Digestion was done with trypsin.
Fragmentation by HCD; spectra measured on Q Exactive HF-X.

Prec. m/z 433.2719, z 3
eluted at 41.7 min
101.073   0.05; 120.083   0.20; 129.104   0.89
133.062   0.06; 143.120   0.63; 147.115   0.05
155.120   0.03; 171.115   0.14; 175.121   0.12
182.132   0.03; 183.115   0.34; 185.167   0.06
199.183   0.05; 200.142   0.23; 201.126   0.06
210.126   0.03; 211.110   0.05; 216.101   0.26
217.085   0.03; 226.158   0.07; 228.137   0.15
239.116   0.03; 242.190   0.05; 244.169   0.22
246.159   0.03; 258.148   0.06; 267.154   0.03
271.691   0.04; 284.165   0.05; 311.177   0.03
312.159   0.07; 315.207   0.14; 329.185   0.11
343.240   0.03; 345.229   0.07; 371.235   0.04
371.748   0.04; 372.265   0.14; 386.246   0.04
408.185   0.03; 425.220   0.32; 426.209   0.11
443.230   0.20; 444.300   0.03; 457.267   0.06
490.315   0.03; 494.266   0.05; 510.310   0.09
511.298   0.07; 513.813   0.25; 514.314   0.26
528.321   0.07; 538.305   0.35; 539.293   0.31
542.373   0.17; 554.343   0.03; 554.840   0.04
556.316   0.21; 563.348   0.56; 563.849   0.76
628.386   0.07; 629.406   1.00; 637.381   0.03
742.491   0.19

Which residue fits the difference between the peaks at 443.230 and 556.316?
gap=113.086; residue=leucine or isoleucine (L/I); residue mass=113.084

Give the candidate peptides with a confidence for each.
QVTNIISGIKPK
Probability: 0.99

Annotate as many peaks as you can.
629.406 is y6 | 129.104 is y1-18 | 143.120 is int GI-28 | 538.305 is b5-18 | 183.115 is int VT-18 | 425.220 is b4-18 | 539.293 is b5-17 | 216.101 is int TN | 200.142 is a2 | 244.169 is y2 | 556.316 is b5 | 443.230 is b4 | 742.491 is y7 | 542.373 is y5 | 228.137 is b2 | 315.207 is y6(2+) | 171.115 is int GI | 372.265 is y3 | 329.185 is b3 | 226.158 is y2-18 | 312.159 is b3-17 | 528.321 is a5 | 258.148 is int ISG | 201.126 is int VT | 242.190 is int IK | 147.115 is y1 | 211.110 is b2-17 | 101.073 is a1 | 386.246 is int SGIK | 371.748 is y7(2+) | 271.691 is y5(2+) | 371.235 is int IISG | 210.126 is b2-18 | 311.177 is b3-18